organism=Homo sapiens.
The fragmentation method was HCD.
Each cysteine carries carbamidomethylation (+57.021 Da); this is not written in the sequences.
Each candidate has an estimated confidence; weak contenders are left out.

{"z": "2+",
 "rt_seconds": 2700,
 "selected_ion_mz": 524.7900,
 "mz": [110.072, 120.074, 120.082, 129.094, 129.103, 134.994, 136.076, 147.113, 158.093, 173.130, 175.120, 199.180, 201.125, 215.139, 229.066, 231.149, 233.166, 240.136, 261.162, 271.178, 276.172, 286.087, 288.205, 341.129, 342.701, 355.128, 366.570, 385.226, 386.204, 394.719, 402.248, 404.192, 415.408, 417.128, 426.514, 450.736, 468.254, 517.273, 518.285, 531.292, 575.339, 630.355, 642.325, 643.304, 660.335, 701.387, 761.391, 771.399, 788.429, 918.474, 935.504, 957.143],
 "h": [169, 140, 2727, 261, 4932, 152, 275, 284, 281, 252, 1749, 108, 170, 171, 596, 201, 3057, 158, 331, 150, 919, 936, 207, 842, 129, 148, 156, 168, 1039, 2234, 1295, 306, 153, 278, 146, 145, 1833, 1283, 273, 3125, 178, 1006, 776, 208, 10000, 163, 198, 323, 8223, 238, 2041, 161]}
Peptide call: IFKEENLR - 90%
Modifications: none
Calculated monoisotopic mass: 1047.5713 Da
Error: -5.6 ppm
Matched intensity: 74%
Protein match: Small ribosomal subunit protein mS22 (MRPS22, P82650)
Residues: 209-216
Species: Homo sapiens
Order not fixed by the main ion series: none
Ion assignments:
m/z 175.12: y1 +R
m/z 288.21: y2 +L
m/z 402.25: y3 +N
m/z 531.29: y4 +E
m/z 660.34: y5 +E
m/z 788.43: y6 +K
m/z 394.72: y6(2+)
m/z 935.50: y7 +F
m/z 468.25: y7(2+)
m/z 261.16: b2 +IF
m/z 761.39: b6
m/z 158.09: y1-NH3
m/z 271.18: y2-NH3
m/z 385.23: y3-NH3
m/z 642.33: y5-H2O
m/z 643.30: y5-NH3
m/z 771.40: y6-NH3
m/z 386.20: y6-NH3(2+)
m/z 918.47: y7-NH3
m/z 233.17: a2
m/z 276.17: internal FK
m/z 120.08: immonium F